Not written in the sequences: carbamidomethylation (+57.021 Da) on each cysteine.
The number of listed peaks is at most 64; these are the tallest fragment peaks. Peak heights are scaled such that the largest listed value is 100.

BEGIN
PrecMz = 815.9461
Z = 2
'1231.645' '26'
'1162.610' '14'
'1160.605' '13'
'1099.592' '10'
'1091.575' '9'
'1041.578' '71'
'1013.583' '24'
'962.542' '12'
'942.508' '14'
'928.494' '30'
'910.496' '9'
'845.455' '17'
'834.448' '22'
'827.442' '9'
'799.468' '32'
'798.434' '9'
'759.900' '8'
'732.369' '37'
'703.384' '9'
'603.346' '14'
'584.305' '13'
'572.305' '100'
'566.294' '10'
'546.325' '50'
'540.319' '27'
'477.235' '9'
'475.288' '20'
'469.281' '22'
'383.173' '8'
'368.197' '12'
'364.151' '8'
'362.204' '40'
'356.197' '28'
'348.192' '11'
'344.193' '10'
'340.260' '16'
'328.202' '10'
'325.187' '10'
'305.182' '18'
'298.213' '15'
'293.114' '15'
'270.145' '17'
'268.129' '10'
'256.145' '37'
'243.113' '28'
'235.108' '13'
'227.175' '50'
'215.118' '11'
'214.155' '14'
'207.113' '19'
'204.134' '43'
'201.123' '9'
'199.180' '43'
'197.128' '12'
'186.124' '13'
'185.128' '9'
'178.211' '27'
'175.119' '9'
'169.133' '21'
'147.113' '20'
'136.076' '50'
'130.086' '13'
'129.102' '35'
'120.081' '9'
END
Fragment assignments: no assignments
Possible sequences: no confident match

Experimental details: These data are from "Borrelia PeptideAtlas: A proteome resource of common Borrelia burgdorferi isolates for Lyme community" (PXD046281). Derived from Borreliella burgdorferi. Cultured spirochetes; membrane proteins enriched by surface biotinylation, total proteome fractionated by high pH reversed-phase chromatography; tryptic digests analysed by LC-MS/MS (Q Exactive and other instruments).